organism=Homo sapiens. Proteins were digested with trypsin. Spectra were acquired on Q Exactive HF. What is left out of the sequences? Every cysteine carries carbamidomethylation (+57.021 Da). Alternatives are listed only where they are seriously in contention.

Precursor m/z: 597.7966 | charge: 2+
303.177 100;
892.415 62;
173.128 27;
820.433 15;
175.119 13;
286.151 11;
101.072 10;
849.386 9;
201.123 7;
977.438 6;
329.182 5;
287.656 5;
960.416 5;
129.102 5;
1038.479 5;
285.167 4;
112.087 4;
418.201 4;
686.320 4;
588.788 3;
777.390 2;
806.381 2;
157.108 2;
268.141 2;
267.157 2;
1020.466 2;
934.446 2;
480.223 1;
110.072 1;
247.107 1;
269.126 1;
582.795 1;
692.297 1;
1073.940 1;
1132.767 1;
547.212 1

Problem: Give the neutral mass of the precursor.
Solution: Evaluating 2 × (m/z − 1.00728) gives 1193.579 Da.

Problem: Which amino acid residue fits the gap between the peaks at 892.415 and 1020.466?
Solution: With a residue mass of 128.059, glutamine (Q) matches the gap of 128.051.

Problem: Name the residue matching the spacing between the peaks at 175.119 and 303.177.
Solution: Observed difference: 128.058. Matching residue: glutamine (Q). Residue mass: 128.059.

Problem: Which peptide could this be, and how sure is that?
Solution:
  SLQYERDQR | very high

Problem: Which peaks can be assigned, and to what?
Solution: 101.072 [imm. Q] | 112.087 [imm. R-NH3] | 157.108 [y1-H2O] | 173.128 [a2] | 175.119 [y1] | 201.123 [b2] | 285.167 [y2-H2O] | 286.151 [y2-NH3] | 287.656 [y4++] | 303.177 [y2] | 329.182 [b3] | 418.201 [y3] | 588.788 [p-H2O++] | 686.320 [y5-NH3] | 777.390 [b6] | 849.386 [y6-NH3] | 892.415 [b7] | 977.438 [y7-NH3] | 1020.466 [b8]

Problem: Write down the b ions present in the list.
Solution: b2, b3, b6, b7 and b8.

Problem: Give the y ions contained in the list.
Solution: y1, y2, y3 and y4.

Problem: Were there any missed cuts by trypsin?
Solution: The count is 1, after R6.